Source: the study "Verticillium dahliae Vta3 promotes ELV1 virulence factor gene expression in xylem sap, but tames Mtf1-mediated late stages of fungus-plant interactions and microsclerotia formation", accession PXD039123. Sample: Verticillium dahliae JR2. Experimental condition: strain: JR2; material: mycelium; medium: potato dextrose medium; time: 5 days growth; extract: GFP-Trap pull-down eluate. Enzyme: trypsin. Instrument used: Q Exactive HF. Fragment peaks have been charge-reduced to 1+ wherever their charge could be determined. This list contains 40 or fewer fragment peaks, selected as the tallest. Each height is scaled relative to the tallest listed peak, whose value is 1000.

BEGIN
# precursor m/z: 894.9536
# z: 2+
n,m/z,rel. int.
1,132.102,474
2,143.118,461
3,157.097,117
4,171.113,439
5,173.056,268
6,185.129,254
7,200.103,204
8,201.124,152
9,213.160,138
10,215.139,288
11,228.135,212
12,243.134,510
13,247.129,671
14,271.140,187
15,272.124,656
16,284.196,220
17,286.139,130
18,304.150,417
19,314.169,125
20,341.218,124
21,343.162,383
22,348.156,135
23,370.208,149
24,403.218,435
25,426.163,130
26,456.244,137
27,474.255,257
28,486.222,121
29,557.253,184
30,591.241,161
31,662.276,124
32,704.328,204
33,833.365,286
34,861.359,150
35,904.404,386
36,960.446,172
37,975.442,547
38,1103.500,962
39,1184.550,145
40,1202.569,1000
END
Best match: LEAGDAFEAAQVIAVGDL
Est. probability: 99%
Modifications: none
Molecular formula: C79H125N19O28
Theoretical neutral mass: 1787.8941 Da
Error: -0.8 ppm
Intensity explained: 93%
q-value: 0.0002
Protein: Glucose-6-phosphate 1-epimerase (BJF96_g875, A0A2J8CG82)
Location: 302-319
Taxon: Verticillium dahliae
Order not fixed by the main ion series: L1-E2, G4-D5
Peaks accounted for:
132.10  y1 +L
247.13  y2 +D
304.15  y3 +G
403.22  y4 +V
474.26  y5 +A
243.13  b2 +LE
314.17  b3 +A
486.22  b5 +GD
557.25  b6 +A
704.33  b7 +F
833.37  b8 +E
904.40  b9 +A
975.44  b10 +A
1103.50  b11 +Q
1202.57  b12 +V
286.14  y3-H2O
456.24  y5-H2O
1184.55  b12-H2O
215.14  a2
143.12  internal AV-CO
157.10  internal VG
171.11  internal AV
173.06  internal GD
185.13  internal IA
200.10  internal AQ
213.16  internal VI
228.14  internal QV
271.14  internal AAQ
272.12  internal EAA
284.20  internal VIA
341.22  internal QVI
343.16  internal AVGD
348.16  internal AFE
370.21  internal AAQV